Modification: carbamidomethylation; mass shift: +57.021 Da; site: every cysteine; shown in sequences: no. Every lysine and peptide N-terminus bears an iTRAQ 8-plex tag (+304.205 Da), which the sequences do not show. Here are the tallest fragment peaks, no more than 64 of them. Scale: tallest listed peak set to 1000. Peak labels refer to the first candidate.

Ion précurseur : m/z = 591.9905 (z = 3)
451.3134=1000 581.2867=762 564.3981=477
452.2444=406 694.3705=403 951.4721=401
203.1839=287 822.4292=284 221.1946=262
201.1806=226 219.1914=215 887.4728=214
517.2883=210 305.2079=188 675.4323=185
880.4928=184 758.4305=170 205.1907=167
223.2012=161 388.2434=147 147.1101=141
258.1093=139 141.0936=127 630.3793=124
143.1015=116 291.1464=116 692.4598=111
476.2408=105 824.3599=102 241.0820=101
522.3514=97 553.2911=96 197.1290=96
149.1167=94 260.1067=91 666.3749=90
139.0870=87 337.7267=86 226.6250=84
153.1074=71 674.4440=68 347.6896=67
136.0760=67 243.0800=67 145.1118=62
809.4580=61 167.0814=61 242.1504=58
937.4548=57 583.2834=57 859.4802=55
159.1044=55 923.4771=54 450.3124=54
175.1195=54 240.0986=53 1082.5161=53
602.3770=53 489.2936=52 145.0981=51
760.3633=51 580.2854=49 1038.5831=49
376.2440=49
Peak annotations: 451.3134 is y1; 581.2867 is b2; 564.3981 is y2; 452.2444 is b1; 694.3705 is b3; 951.4721 is b5; 822.4292 is b4; 887.4728 is b5-CH4SO; 517.2883 is b2-CH4SO; 675.4323 is y3-NH3; 758.4305 is b4-CH4SO; 258.1093 is int. QE; 692.4598 is y3; 553.2911 is a2; 260.1067 is int. MQ; 666.3749 is a3; 674.4440 is y3-H2O; 242.1504 is int. IQ; 923.4771 is a5; 240.0986 is int. QE-H2O; 1082.5161 is b6
First choice: M(ox)EIQEMQLK (50%); alternatively M(ox)ELQEMQLK (50%)
These differ only by I and L, which have the same mass.
Measured neutral mass: 1772.950 Da

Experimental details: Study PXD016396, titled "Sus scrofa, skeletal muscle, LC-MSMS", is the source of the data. The sample was prepared from Sus scrofa domesticus. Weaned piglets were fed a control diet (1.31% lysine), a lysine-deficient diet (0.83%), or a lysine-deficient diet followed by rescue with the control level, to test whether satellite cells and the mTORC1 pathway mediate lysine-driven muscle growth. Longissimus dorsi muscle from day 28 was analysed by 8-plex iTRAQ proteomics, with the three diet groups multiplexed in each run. Conditions of this sample: run type: fraction series; strain: Duroc x Landrace x Large White crossbred; material: longissimus dorsi skeletal muscle; multiplexed diets: control (1.31% lysine), lysine deficiency (0.83% lysine), lysine rescue, pooled reference; fraction: 10. Proteolysis was carried out with trypsin. The spectra come from Orbitrap Fusion, and fragmentation was by HCD.